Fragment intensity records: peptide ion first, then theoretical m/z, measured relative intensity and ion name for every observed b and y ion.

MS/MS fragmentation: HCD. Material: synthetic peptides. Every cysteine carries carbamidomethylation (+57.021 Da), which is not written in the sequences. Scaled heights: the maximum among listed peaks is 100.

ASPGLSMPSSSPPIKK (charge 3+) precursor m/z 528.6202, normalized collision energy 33
147.113 19 y1
159.076 38 b2
256.129 2 b3
275.208 15 y2
291.702 45 y5^2
313.151 3 b4
335.218 14 y6^2
378.734 7 y7^2
388.292 2 y3
426.235 2 b5
470.777 71 y9^2
485.345 29 y4
536.297 8 y10^2
579.813 9 y11^2
582.397 100 y5
636.355 7 y12^2
644.307 2 b7
664.866 24 y13^2
669.429 30 y6
713.392 54 y14^2
741.360 1 b8
756.461 35 y7
756.908 1 y15^2
843.493 28 y8
940.546 68 y9
1071.587 5 y10
1158.619 8 y11
1328.724 2 y13

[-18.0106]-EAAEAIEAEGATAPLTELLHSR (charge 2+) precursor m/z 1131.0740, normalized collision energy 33
175.119 3 y1
254.114 12 b3
262.151 9 y2
383.156 49 b4
399.210 14 y3
454.193 100 b5
512.294 8 y4
567.277 40 b6
625.378 8 y5
696.320 17 b7
754.421 4 y6
767.357 7 b8
855.468 6 y7
896.400 3 b9
953.421 2 b10
968.552 2 y8
1065.605 40 y9
1136.642 15 y10
1237.690 18 y11
1308.727 7 y12
1365.749 25 y13
1494.791 12 y14
1565.828 12 y15
1694.871 10 y16
1807.955 1 y17

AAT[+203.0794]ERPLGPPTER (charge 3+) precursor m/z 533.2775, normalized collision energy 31
143.081 23 b2
175.119 84 y1
300.161 16 y5^2
433.740 6 y8^2
502.262 28 y4
511.791 65 y9^2
576.312 25 y10^2
599.315 23 y5
656.336 24 y6
728.376 6 y11^2
769.420 5 y7
866.473 100 y8

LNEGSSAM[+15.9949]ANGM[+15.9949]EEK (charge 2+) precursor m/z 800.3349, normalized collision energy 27
147.113 16 y1
228.134 100 b2
276.155 18 y2
357.177 50 b3
405.198 14 y3
501.230 16 b5
506.707 5 y9^2
550.223 5 y10^2
552.233 11 y4
588.262 7 b6
593.739 7 y11^2
609.255 50 y5
622.250 14 y12^2
659.299 14 b7
686.771 61 y13^2
723.298 50 y6
743.793 32 y14^2
794.335 82 y7
806.335 7 b8
877.372 34 b9
941.370 77 y8
991.415 7 b10
1012.407 61 y9
1099.439 84 y10
1186.471 39 y11
1243.493 82 y12
1372.536 41 y13

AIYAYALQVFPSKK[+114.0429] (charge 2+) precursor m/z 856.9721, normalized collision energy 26
185.128 7 b2
261.156 13 y1
348.192 25 b3
389.251 8 y2
419.229 30 b4
476.283 6 y3
573.336 100 y4
582.292 18 b5
647.861 4 y10^2
653.329 36 b6
683.380 4 y11^2
720.404 73 y5
764.912 16 y12^2
766.413 20 b7
819.472 35 y6
821.454 1 y13^2
894.472 14 b8
947.531 33 y7
993.540 27 b9
1060.615 34 y8
1131.652 33 y9
1140.609 12 b10
1294.715 23 y10
1365.753 9 y11
1528.816 5 y12

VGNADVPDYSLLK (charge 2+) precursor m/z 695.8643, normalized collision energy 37
136.074 6 Imm-Y
147.113 19 y1
157.097 25 b2
260.197 24 y2
271.140 59 b3
342.177 17 b4
373.281 20 y3
418.232 8 y7^2
457.204 24 b5
460.313 30 y4
556.273 4 b6
623.376 37 y5
738.403 8 y6
835.456 100 y7
934.524 16 y8
1049.551 13 y9
1120.589 6 y10
1291.653 3 y12

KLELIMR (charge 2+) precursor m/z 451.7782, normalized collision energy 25
175.119 8 y1
242.186 12 b2
306.159 5 y2
371.229 4 b3
419.243 11 y3
484.313 2 b4
532.328 24 y4
597.397 3 b5
661.370 100 y5
728.438 3 b6
774.454 95 y6

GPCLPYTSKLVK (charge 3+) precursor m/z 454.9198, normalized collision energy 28
147.113 21 y1
155.081 22 b2
246.181 6 y2
287.700 4 y5^2
315.112 36 b3
338.224 5 y6^2
359.265 6 y3
419.755 4 y7^2
428.196 18 b4
468.282 100 y8^2
487.360 4 y4
524.824 32 y9^2
525.249 20 b5
559.289 1 b10^2
574.392 23 y5
604.839 27 y10^2
675.440 47 y6
688.312 10 b6
838.503 20 y7
935.556 64 y8

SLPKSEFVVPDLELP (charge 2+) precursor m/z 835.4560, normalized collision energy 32
116.071 49 y1
201.123 10 b2
229.155 46 y2
298.176 15 b3
444.745 5 b8^2
494.279 7 b9^2
513.303 3 b5
642.346 6 b6
656.861 4 b12^2
683.361 8 y6
782.429 3 y7
789.414 9 b7
888.483 30 b8
987.551 100 b9
1199.631 16 b11
1312.715 6 b12
1441.757 17 b13
1554.841 4 b14

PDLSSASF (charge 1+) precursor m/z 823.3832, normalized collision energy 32
166.086 4 y1
213.087 100 b2
253.118 13 y2
326.171 60 b3
411.187 3 y4
413.203 40 b4
498.219 2 y5
500.235 17 b5
571.272 11 b6
611.304 4 y6
658.304 12 b7

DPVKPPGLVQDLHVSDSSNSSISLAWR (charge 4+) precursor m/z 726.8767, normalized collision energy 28
175.119 15 y1
213.087 3 b2
312.155 9 b3
361.198 6 y2
432.235 18 y3
440.250 9 b4
545.319 18 y4
632.352 100 y5
634.356 9 b6
691.680 6 b20^3
745.436 29 y6
748.417 3 b14^2
758.385 3 b22^3
804.461 6 b8
832.468 15 y7
849.446 6 b16^2
892.963 9 b17^2
919.500 9 y8
936.479 9 b18^2
993.500 9 b19^2
1080.532 6 b21^2
1137.074 3 b22^2

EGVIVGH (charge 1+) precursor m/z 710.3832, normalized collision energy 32
156.077 61 y1
187.071 15 b2
213.098 100 y2
286.140 65 b3
312.167 68 y3
399.224 30 b4
425.251 21 y4

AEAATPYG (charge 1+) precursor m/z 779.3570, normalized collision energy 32
201.087 17 b2
239.103 20 y2
272.124 25 b3
336.155 100 y3
343.161 10 b4
437.203 15 y4
444.209 8 b5